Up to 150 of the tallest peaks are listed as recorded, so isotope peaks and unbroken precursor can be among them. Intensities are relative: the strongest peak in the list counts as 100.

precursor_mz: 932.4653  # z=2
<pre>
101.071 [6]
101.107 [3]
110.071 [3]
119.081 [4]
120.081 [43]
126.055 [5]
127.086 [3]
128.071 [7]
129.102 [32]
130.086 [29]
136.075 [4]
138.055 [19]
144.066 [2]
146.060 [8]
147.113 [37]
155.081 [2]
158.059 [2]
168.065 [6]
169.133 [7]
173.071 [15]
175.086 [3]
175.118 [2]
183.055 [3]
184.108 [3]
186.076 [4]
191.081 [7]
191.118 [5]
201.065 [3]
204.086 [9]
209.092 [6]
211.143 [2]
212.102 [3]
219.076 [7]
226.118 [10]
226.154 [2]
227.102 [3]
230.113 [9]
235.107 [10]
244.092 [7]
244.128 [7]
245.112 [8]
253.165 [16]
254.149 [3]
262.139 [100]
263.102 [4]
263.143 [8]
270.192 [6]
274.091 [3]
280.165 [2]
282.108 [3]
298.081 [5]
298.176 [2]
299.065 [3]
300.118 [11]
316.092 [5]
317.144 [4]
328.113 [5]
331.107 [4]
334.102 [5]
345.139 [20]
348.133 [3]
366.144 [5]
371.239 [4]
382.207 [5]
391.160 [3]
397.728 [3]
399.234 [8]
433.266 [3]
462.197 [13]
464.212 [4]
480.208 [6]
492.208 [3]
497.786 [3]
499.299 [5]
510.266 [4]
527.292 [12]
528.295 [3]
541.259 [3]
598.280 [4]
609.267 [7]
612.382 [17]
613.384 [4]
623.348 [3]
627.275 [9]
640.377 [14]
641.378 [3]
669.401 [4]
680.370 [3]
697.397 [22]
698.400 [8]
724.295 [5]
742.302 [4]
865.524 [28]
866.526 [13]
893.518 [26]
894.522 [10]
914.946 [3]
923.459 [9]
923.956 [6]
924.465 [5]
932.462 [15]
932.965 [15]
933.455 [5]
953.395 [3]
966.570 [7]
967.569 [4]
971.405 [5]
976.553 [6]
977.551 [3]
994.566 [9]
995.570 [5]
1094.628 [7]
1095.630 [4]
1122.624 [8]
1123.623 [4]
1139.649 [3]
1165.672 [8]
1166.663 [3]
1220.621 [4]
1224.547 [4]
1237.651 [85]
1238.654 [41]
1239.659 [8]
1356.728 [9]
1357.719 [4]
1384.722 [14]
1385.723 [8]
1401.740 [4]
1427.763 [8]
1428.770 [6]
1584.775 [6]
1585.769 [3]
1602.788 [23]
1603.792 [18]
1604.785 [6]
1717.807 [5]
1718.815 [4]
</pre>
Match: LREQLGPVTQDFW(diox)DK (confidence 0.90)
Calculated mass: 1862.9163 Da
Mass error: -0.1 ppm
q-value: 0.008
From protein: Apolipoprotein A-I (APOA1, A0A9L0RR06)
Location: 83-97
Residues whose order the peaks leave open: L1-R2
Peak labels: 262.139 y2, 1237.651 b11, 120.081 imm. F, 1238.654 b11 13C, 147.113 y1, 129.102 y1-H2O, 130.086 y1-NH3, 865.524 a8, 893.518 b8, 1602.788 b13, 697.397 b6, 345.139 int(TQD), 1603.792 b13 13C, 612.382 a5, 253.165 b2-NH3, 932.965 prec++ 13C, 932.462 prec++, 640.377 b5, 1384.722 b12, 462.197 y3-H2O, 866.526 a8 13C, 527.292 b4, 894.522 b8 13C, 235.107 int(DF-CO), 230.113 int(TQ), 1356.728 a12, 923.459 prec-H2O++, 627.275 y4, 994.566 b9, 399.234 b3, 263.143 y2 13C, 245.112 y2-NH3, 1122.624 b10, 1239.659 b11 13C2, 1385.723 b12 13C, 698.400 b6 13C, 966.570 a9, 1094.628 a10, 244.092 int(QD), 244.128 y2-H2O, 609.267 y4-H2O, 923.956 prec-H2O++ 13C, 270.192 b2, 1604.785 b13 13C2, 976.553 b9-H2O, 480.208 y3, 101.071 imm. Q, 1584.775 b13-H2O, 499.299 a4, 995.570 b9 13C, 334.102 int(W(diox)D), 366.144 int(FW(diox)), 924.465 prec-H2O++ 13C2, 1717.807 b14, 971.405 y7, 724.295 y5-H2O, 382.207 b3-NH3, 371.239 a3, 510.266 b4-NH3, 1123.623 b10 13C, 613.384 a5 13C, 967.569 a9 13C, 1718.815 b14 13C, 742.302 y5, 263.102 int(DF), 1224.547 y10, 1220.621 b11-NH3, 1095.630 a10 13C, 669.401 a6, 977.551 b9-H2O 13C, 541.259 int(PVTQD), 127.086 int(GP-CO), 497.786 b9++, 492.208 int(TQDF), 680.370 b6-NH3, 953.395 y7-H2O, 1585.769 b13-H2O 13C, 391.160 int(QDF), 101.107 imm. K, 641.378 b5 13C, 623.348 b5-NH3, 528.295 b4 13C, 254.149 int(GPV), 212.102 int(TQ-H2O), 397.728 b7++, 298.176 int(PVT), 280.165 int(PVT-H2O), 155.081 int(GP)

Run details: The sample is from Equus caballus. Sample details: material: synovial fluid; extract: ProteoMiner depleted. Enzyme used for proteolysis: trypsin. Measured on Q Exactive.